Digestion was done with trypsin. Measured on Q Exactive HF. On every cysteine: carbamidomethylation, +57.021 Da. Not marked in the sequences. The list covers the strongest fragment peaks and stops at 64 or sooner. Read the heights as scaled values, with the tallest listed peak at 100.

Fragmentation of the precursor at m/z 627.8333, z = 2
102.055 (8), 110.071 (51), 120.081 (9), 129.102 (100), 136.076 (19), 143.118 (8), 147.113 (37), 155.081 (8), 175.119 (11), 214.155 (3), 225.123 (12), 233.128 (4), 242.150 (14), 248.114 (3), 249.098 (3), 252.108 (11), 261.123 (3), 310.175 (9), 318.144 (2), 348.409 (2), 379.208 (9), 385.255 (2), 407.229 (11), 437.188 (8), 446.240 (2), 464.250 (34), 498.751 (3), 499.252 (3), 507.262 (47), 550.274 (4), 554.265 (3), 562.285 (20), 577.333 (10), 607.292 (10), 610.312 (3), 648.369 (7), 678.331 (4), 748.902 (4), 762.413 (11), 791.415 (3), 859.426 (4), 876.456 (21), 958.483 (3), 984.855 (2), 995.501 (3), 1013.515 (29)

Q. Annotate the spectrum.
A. 147.113: y_1 +K, 310.175: y_2 +Y, 407.229: y_3 +P, 464.250: y_4 +G, 577.333: y_5 +I, 648.369: y_6 +A, 762.413: y_7 +N, 876.456: y_8 +N, 1013.515: y_9 +H, 507.262: y_9^2, 242.150: b_2 +IQ, 379.208: b_3 +H, 607.292: b_5 +NN, 678.331: b_6 +A, 791.415: b_7 +I, 129.102: y_1-H2O, 446.240: y_4-H2O, 859.426: y_8-NH3, 498.751: y_9-NH3^2, 225.123: b_2-NH3, 214.155: a_2, 155.081: internal GP, 233.128: internal PY-CO, 252.108: internal HN, 261.123: internal PY, 318.144: internal GPY, 437.188: internal HNNA, 110.071: immonium H, 136.076: immonium Y, 499.252: y_9-NH3^2 M+1

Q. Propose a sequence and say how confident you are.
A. IQHNNAIGPYK
Probability correct: 0.99